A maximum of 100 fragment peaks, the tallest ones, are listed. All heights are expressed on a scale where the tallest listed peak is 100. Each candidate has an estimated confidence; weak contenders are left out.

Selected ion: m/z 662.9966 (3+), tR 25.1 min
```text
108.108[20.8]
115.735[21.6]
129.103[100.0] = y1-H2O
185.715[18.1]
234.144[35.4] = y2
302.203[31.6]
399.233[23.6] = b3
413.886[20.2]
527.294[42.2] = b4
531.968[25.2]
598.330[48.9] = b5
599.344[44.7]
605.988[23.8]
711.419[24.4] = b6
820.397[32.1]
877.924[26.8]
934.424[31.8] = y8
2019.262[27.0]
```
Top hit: RLEQALNEVDNAREDSK - highly likely, 90%
Formula: C80H135N27O32 | Monoisotopic mass: 1985.9766 Da | Mass error: -4.4 ppm | Matched intensity: 51% | Bond coverage: 6 of 16 | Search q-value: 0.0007 | Species: Phaeodactylum tricornutum | Residues the ladder does not order: R1-E3, N7-V9, D10-D15, S16-K17

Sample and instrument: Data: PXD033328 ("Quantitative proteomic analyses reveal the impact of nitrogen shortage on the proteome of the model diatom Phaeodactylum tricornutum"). The origin of the sample is Phaeodactylum tricornutum. 20 µg protein stacked in NuPAGE gel, in-gel trypsin digestion, tip-based strong cation exchange into 4 fractions, C18 desalting; nanoLC (Reprosil C18, 140 min gradient) on Q Exactive HF, data-dependent MS/MS. Sample details: strain: Pt1 CCMP2561; material: cells; time: 7 days. Digest: trypsin. Peptides were fragmented with HCD and the spectra were recorded on Q Exactive HF.